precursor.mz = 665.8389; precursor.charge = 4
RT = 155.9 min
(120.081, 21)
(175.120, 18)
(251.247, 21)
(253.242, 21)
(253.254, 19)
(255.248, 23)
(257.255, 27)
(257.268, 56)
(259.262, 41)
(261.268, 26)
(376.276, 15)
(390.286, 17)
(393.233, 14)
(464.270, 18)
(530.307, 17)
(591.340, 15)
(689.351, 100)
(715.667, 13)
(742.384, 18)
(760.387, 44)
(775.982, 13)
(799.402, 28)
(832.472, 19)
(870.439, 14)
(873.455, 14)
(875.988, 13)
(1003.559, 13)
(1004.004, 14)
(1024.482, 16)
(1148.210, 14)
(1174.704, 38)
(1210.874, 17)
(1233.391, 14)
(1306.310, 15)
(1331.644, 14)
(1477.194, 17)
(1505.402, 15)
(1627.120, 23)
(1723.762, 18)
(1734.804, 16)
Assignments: 175.12 y1, 530.31 y4, 689.35 b4, 742.38 y6, 760.39 b5, 799.40 y7, 870.44 y8, 873.46 b6, 1331.64 y13
Possible peptides:
* [TMT6plex]-NMVDAIGANTLATMASAGPDQQVR | 0.90
Formula: C107[13C]4H187N32[15N]O38S2
Calculated monoisotopic mass: 2659.3261 Da
Error: +0.2 ppm
Cleavages seen: 9 of 23
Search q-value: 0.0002
Observed mass: 2659.326 Da
Order not fixed by the main ion series: N1-D4, G7-L11, A12-S16, P19-D20, Q21-V23

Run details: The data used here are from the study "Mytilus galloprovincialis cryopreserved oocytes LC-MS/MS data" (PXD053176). Derived from Mytilus galloprovincialis. Conditions of this sample: material: oocytes; multiplexed conditions: seawater control, DMSO 1.5 M, ethylene glycol 1.5 M, each cryoprotectant with flash freezing or monitored slow freezing; fraction: 6. The digest was prepared with trypsin. For these measurements the instrument was LTQ Orbitrap Elite.